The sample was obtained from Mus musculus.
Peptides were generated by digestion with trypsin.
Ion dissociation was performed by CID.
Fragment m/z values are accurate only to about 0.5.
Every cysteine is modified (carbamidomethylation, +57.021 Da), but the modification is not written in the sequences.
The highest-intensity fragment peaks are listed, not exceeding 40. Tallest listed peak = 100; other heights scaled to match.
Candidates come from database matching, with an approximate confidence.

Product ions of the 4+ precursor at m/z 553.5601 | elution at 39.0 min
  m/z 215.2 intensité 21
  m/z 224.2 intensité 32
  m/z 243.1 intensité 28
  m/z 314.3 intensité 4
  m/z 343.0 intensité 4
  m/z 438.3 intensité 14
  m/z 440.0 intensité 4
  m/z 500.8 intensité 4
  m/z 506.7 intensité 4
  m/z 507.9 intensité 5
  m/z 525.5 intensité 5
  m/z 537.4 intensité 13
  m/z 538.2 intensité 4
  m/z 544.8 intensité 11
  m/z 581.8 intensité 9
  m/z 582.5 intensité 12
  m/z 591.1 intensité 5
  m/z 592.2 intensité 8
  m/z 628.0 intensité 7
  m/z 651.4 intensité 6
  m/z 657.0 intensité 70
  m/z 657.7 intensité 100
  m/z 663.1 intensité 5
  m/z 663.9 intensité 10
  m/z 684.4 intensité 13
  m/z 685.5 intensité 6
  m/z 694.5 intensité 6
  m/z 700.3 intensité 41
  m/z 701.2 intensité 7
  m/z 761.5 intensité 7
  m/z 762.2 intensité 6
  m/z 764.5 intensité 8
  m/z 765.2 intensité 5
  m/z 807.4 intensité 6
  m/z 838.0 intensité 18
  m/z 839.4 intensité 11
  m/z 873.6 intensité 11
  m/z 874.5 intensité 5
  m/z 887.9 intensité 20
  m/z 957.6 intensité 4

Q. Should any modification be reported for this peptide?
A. Yes, this peptide carries a heavy SILAC label on K6, a heavy SILAC label on K11 and a heavy SILAC label on K20.

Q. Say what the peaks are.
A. 224.2 y2; 438.3 y4; 537.4 y5; 684.4 y6; 343.0 y6^2+; 957.6 y9; 581.8 y11^2+; 761.5 y14^2+; 657.0 y18^3+; 700.3 y19^3+; 243.1 b2; 314.3 b3; 525.5 b9^2+; 764.5 b14^2+; 838.0 b15^2+; 887.9 b16^2+; 592.2 b16^3+; 215.2 a2; 685.5 y6 isotope

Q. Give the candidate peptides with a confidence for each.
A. IEAQNK(+6)PFDAK(+6)SSVFVVDAK(+6)
Chance of being right: 99%
Lower-ranked matches: n/a